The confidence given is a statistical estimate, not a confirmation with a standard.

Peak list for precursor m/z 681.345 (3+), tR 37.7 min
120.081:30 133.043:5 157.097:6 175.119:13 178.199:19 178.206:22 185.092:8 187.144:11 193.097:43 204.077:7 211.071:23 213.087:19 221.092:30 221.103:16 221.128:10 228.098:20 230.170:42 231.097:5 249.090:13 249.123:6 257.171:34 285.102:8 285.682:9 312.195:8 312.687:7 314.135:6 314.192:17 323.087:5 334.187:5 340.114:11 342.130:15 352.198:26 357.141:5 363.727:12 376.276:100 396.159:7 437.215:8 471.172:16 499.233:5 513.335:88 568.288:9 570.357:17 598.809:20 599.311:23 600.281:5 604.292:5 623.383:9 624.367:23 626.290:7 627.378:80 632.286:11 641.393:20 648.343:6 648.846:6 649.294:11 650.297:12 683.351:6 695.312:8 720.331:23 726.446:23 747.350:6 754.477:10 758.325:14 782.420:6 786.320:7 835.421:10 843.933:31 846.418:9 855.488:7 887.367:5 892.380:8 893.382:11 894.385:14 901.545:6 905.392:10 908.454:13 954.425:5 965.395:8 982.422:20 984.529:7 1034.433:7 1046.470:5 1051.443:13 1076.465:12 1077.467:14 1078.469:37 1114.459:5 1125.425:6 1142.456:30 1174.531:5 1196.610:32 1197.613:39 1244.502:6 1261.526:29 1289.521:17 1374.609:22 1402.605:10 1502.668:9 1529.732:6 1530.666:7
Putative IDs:
1. TIHM[+15.9949]TFVPDEEVGGHK[+229.1629] (confidence 0.99)
Mods: oxidation on M4 and a TMT 6/10/11-plex tag on K16
Chemical formula: C87[13C]4H141N22[15N]O28S
Calculated mass: 2041.0142 Da
Bond coverage: 12 of 15
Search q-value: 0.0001
Source protein: Aminoacylase-1 (Acy1, Q99JW2)
Residues: 138-153
Species: Mus musculus
Residues whose order the peaks leave open: T1-H3, P8-D9
Peak assignments: y1 = 376.276 | y2 = 513.335 | y2^2 = 257.171 | y3 = 570.357 | y3^2 = 285.682 | y4 = 627.378 | y4^2 = 314.192 | y5 = 726.446 | y5^2 = 363.727 | y6 = 855.488 | y7 = 984.529 | y9 = 1196.610 | y9^2 = 598.809 | y10^2 = 648.343 | b3 = 352.198 | b4 = 499.233 | b5 = 600.281 | b6 = 747.350 | b7 = 846.418 | b3-H2O = 334.187 | b6-CH4SO = 683.351 | b7-CH4SO = 782.420 | a2 = 187.144 | internal PDE = 342.130 | internal M[+15.9949]TF = 396.159 | internal PDEE = 471.172 | Imm-F = 120.081 | whole tag = 230.170 | y9^2 isotope = 599.311 | y10^2 isotope = 648.846 | y9 isotope = 1197.613

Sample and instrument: The sample originates from Mus musculus. The sample: run type: fraction series; material: liver; genotype: Hlcs floxed; time: 24 h fasted; tmt mix: eGFP-injected control and iCre-injected Hlcs liver knockout; fraction: 11. Digestion protease: trypsin. Measured on Orbitrap Fusion Lumos (HCD).